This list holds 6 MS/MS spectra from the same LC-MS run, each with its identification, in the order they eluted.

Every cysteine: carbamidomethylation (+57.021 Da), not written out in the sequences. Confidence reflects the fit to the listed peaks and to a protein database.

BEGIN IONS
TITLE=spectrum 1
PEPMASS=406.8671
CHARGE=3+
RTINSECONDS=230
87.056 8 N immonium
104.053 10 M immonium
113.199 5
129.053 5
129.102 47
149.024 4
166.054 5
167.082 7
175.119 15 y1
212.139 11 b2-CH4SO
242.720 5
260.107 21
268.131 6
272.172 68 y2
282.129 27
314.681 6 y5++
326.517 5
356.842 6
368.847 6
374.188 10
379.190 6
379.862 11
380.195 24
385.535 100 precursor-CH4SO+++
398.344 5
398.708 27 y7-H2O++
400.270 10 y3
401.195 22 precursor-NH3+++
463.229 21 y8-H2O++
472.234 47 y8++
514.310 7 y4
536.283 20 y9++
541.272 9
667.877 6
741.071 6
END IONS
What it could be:
  M(+15.99)KEGENNKPR, probability 99%
Monoisotopic mass: 1217.5823 Da
Explained intensity: 62%
Species: Homo sapiens

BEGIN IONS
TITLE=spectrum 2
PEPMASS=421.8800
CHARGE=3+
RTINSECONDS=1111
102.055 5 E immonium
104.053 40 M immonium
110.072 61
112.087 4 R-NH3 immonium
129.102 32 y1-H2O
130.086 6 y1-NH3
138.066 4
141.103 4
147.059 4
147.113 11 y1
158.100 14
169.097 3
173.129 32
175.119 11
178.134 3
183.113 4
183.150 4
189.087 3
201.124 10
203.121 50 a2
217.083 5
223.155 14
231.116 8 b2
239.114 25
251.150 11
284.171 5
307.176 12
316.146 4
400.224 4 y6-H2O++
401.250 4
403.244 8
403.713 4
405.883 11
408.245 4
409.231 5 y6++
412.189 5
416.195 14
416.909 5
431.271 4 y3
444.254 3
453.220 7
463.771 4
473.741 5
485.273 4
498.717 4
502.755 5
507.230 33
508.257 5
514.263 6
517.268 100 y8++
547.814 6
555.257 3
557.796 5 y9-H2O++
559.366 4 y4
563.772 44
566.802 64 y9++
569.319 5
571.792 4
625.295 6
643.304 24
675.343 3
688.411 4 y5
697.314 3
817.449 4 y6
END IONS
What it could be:
  MVSEEEKQRK, probability 90%
Monoisotopic mass: 1262.6289 Da
Explained intensity: 43%
Species: Homo sapiens

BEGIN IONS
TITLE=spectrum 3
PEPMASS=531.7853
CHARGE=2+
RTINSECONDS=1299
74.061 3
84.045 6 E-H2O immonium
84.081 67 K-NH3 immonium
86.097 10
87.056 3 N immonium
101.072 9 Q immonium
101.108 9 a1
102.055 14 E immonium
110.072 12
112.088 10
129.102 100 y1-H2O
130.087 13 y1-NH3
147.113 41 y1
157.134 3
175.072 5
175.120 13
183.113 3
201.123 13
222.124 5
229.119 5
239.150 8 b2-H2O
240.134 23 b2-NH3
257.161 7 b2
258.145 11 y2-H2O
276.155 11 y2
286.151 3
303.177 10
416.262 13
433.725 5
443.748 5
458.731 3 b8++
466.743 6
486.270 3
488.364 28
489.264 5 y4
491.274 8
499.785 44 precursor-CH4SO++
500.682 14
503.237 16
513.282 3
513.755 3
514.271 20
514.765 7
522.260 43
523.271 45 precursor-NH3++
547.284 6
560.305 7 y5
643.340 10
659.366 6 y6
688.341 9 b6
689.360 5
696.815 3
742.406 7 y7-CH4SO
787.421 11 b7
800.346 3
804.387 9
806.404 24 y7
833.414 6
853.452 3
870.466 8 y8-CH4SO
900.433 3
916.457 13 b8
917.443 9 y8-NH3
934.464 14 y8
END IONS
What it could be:
  KQM(+15.99)VANVEK, probability 99%
Monoisotopic mass: 1061.5539 Da
Explained intensity: 63%
Species: Homo sapiens

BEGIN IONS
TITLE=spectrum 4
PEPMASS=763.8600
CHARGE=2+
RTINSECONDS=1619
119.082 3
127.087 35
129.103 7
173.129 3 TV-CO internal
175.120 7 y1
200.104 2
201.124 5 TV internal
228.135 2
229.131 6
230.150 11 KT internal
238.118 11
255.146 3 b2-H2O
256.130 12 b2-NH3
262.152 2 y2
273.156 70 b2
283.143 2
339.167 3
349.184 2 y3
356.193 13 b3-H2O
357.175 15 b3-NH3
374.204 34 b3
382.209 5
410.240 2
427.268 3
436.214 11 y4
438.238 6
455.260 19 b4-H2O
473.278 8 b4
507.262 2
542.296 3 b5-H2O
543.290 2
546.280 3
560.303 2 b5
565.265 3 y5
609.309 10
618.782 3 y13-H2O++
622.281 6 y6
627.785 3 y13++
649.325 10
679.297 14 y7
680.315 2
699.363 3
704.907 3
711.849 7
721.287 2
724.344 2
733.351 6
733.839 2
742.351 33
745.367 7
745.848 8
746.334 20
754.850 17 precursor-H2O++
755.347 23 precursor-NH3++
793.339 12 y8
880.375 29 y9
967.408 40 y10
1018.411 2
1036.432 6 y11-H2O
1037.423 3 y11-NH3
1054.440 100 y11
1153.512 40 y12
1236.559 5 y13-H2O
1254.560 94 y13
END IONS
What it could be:
  (+43.01)-TKTVSSSNGGESSSR, probability 99%
Monoisotopic mass: 1525.6968 Da
Explained intensity: 74%
Species: Homo sapiens

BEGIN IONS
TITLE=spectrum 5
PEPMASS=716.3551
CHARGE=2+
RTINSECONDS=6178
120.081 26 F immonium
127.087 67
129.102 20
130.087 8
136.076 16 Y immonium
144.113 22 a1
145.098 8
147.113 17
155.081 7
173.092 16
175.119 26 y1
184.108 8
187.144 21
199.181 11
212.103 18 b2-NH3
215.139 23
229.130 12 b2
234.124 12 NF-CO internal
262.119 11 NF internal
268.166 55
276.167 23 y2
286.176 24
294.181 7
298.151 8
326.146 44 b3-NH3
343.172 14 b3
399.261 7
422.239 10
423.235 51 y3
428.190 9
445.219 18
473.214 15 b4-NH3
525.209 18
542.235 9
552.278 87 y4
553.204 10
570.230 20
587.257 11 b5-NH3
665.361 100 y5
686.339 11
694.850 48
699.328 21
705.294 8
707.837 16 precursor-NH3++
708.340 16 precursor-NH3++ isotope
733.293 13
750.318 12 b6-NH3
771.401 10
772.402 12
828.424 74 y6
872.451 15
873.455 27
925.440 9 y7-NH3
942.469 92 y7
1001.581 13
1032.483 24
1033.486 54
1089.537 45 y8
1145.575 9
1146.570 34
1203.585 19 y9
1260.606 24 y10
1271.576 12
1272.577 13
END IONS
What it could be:
  (+43.01)-KGNFNYIEFTR, probability 99%
Monoisotopic mass: 1430.6943 Da
Explained intensity: 52%

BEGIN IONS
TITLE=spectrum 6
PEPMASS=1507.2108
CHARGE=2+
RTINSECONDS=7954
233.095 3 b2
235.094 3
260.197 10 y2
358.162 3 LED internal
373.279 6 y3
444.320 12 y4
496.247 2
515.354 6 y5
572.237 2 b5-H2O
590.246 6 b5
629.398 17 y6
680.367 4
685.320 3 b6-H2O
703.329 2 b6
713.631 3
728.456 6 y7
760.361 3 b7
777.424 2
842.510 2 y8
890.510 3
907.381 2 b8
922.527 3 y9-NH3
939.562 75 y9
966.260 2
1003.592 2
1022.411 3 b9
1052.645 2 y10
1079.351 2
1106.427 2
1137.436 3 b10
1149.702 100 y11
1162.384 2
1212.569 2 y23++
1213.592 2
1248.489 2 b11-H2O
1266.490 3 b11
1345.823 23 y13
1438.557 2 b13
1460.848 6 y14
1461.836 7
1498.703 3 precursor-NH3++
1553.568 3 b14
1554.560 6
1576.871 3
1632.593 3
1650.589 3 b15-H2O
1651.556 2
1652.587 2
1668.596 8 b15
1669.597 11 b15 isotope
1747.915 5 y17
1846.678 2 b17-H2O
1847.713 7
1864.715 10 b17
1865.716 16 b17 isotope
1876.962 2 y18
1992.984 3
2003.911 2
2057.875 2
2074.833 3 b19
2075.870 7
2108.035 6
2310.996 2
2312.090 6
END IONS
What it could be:
  TMLEDLGM(+15.99)DDEGDDDPVPLPNVNAAILK, probability 99%
Monoisotopic mass: 3012.3944 Da
Explained intensity: 81%
Species: Homo sapiens

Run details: The sample was sourced from Homo sapiens. The study asks whether the DNA methyltransferase inhibitor decitabine (5-aza-2'-deoxycytidine) induces presentation of new HLA peptides, especially from cancer/testis antigens, in three human glioblastoma cell lines. HLA peptidomes of treated and untreated cells were analysed by LC-MS/MS alongside transcriptomes and proteomes. Recorded for this sample: material: glioblastoma cell line cells. Fragmented by HCD.